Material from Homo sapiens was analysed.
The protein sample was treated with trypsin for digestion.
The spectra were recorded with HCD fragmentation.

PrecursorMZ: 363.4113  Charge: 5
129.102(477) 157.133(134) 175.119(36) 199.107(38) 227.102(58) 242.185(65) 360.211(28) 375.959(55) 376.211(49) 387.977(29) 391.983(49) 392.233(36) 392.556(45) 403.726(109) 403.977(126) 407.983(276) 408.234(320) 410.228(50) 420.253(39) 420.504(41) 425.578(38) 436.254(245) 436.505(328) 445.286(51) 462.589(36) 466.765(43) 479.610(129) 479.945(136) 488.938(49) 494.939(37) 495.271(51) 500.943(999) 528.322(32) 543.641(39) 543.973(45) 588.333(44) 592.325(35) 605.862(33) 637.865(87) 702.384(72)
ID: ALKPEVDKLNIM[Oxidation]AAKR, probability 0.99
Formula: C79H141N23O23S | Monoisotopic mass: 1812.0291 Da | Bond coverage: 10 of 15 | From protein: Catenin alpha-1 (CTNNA1, P35221) | Position in protein: 179-194 | Protein's organism: Homo sapiens | Stretches of unproven order: A1-L2, D7-K8, N10-I11, A13-K15
Peaks accounted for:
ion	m/z
y(13)+++	500.943
a(2)	157.133
y(11)++	637.865
y(12)++	702.384
y(4)	445.286
y(7)++	410.228
y(14)+++ isotope	543.973
y(10)+++	392.556
y(10)++	588.333
y(8)++	466.765
y(14)+++	543.641
y(11)+++	425.578
y(1)	175.119
y(5)	592.325
y(11)-CH4SO++	605.862
y(5)-CH4SO	528.322